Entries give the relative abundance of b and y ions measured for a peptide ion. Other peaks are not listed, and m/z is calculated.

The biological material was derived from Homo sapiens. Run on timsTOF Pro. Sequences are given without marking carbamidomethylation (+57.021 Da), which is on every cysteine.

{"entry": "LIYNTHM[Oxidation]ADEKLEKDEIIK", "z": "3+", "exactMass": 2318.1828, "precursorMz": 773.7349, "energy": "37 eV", "mass": [227.175, 260.197, 373.281, 390.239, 494.290, 502.324, 558.337, 605.329, 617.350, 622.858, 666.816, 715.891, 723.358, 742.388, 745.445, 787.880, 789.408, 857.938, 874.488, 889.424, 908.461, 960.461, 965.483, 973.962, 987.572, 1030.504, 1047.015, 1075.488, 1087.046, 1103.557, 1115.667, 1204.530, 1244.710, 1359.737], "RelativeIntensity": [44, 84, 31, 18, 35, 35, 45, 35, 36, 47, 39, 47, 79, 56, 47, 35, 91, 14, 33, 8, 46, 40, 40, 30, 14, 16, 100, 36, 47, 41, 21, 16, 33, 8], "assignment": ["b2", "y2", "y3", "b3", "y8^2", "y4", "y9^2", "b5", "y5", "y10^2", "b11^2", "y12^2", "b12^2", "b6", "y6", "b13^2", "y13^2", "y14^2", "y7", "b7", "y15^2", "b8", "y16^2", "b16^2", "y8", "b17^2", "y17^2", "b9", "b18^2", "y18^2", "y9", "b10", "y10", "y11"]}

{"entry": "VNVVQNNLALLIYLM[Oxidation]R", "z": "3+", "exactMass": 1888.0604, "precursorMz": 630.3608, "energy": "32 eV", "mass": [214.119, 313.187, 322.154, 412.255, 435.238, 469.281, 540.314, 598.302, 654.357, 711.386, 739.413, 768.400, 824.470, 881.484, 937.554, 952.521, 1008.591, 1065.605], "RelativeIntensity": [84, 75, 27, 47, 60, 82, 60, 100, 88, 57, 28, 86, 58, 33, 24, 21, 28, 35], "assignment": ["b2", "b3", "y2", "b4", "y3", "y7^2", "b5", "y4", "b6", "y5", "y12^2", "b7", "y6", "b8", "y7", "b9", "y8", "b10"]}

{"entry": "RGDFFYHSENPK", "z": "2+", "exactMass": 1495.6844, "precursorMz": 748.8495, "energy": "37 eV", "mass": [329.157, 574.283, 623.294, 711.342, 786.357, 923.416, 1253.533], "RelativeIntensity": [87, 100, 54, 42, 26, 74, 42], "assignment": ["b3", "y5", "b5", "y6", "b6", "b7", "b10"]}

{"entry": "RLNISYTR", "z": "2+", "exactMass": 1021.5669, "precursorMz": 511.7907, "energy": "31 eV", "mass": [270.192, 276.167, 384.235, 439.230, 497.319, 526.262, 584.351, 639.346, 747.415, 753.389, 848.462, 866.473], "RelativeIntensity": [29, 28, 47, 29, 41, 36, 100, 35, 38, 55, 31, 57], "assignment": ["b2", "y2", "b3", "y3", "b4", "y4", "b5", "y5", "b6", "y6", "b7", "y7"]}

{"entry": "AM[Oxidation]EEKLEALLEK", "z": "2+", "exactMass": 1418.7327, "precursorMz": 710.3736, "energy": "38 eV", "mass": [276.155, 348.122, 389.239, 477.165, 502.324, 573.361, 605.260, 702.403, 718.344, 815.487, 847.387, 918.424, 943.582, 1031.508, 1072.625, 1201.667], "RelativeIntensity": [58, 65, 100, 52, 70, 59, 26, 46, 74, 67, 50, 60, 48, 56, 75, 26], "assignment": ["y2", "b3", "y3", "b4", "y4", "y5", "b5", "y6", "b6", "y7", "b7", "b8", "y8", "b9", "y9", "y10"]}

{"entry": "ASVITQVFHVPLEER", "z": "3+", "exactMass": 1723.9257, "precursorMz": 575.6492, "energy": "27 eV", "mass": [258.145, 304.162, 322.174, 371.229, 433.204, 440.238, 472.277, 513.772, 546.288, 563.306, 590.330, 627.336, 643.341, 677.859, 734.401, 742.409, 783.936, 827.452, 879.468, 1026.537], "RelativeIntensity": [10, 30, 17, 13, 18, 14, 10, 16, 12, 15, 17, 24, 68, 100, 72, 22, 29, 22, 18, 3], "assignment": ["b3", "y2", "y5^2", "b4", "y3", "y7^2", "b5", "y8^2", "y4", "y9^2", "b11^2", "y10^2", "y5", "y11^2", "y12^2", "y6", "y13^2", "y14^2", "y7", "y8"]}

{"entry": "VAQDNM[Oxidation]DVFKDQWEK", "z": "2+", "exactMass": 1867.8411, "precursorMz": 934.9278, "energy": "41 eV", "mass": [414.198, 462.235, 528.241, 590.293, 675.277, 705.320, 833.415, 889.372, 980.484, 1079.552], "RelativeIntensity": [100, 70, 88, 93, 55, 60, 17, 38, 33, 87], "assignment": ["b4", "y3", "b5", "y4", "b6", "y5", "y6", "b8", "y7", "y8"]}

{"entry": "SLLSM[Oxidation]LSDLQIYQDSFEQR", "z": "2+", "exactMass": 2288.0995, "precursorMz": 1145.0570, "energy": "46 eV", "mass": [201.123, 303.178, 314.207, 401.239, 432.220, 548.275, 579.289, 661.359, 666.321, 748.391, 781.348, 863.418, 909.406, 976.502, 1072.469, 1104.561, 1185.553, 1217.645, 1313.612, 1380.708, 1426.696, 1541.723, 1628.755], "RelativeIntensity": [88, 100, 24, 41, 79, 42, 42, 45, 35, 87, 52, 62, 54, 40, 69, 31, 50, 58, 63, 9, 55, 38, 14], "assignment": ["b2", "y2", "b3", "b4", "y3", "b5", "y4", "b6", "y5", "b7", "y6", "b8", "y7", "b9", "y8", "b10", "y9", "b11", "y10", "b12", "y11", "y12", "y13"]}

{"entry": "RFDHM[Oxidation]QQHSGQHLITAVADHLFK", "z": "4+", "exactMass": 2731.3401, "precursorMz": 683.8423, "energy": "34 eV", "mass": [272.666, 278.635, 294.181, 407.265, 416.182, 419.204, 450.751, 480.211, 544.324, 548.741, 556.263, 557.816, 592.257, 620.767, 659.351, 684.797, 703.298, 730.388, 753.326, 809.868, 818.944, 829.457, 831.357, 866.410, 900.494, 951.503, 952.453, 959.415, 1001.541, 1037.505, 1095.019, 1114.625, 1157.579, 1227.710, 1368.586], "RelativeIntensity": [53, 24, 59, 26, 38, 67, 36, 43, 41, 50, 26, 47, 30, 40, 32, 100, 28, 39, 99, 34, 31, 48, 59, 32, 52, 14, 22, 44, 39, 43, 71, 37, 16, 32, 17], "assignment": ["y4^2", "b4^2", "y2", "y3", "b6^2", "b3", "y8^2", "b7^2", "y4", "b8^2", "b4", "y10^2", "b9^2", "b10^2", "y5", "b11^2", "b5", "y6", "b12^2", "b13^2", "y15^2", "y7", "b6", "b14^2", "y8", "y17^2", "b16^2", "b7", "y9", "b18^2", "b19^2", "y10", "y20^2", "y11", "b11"]}

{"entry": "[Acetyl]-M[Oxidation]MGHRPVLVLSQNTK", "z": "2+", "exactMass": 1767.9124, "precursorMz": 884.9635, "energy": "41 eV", "mass": [362.203, 490.262, 577.294, 671.275, 789.446, 867.396, 1079.549, 1192.633, 1407.724], "RelativeIntensity": [73, 54, 100, 9, 39, 20, 35, 25, 55], "assignment": ["y3", "y4", "y5", "b5", "y7", "b7", "b9", "b10", "b12"]}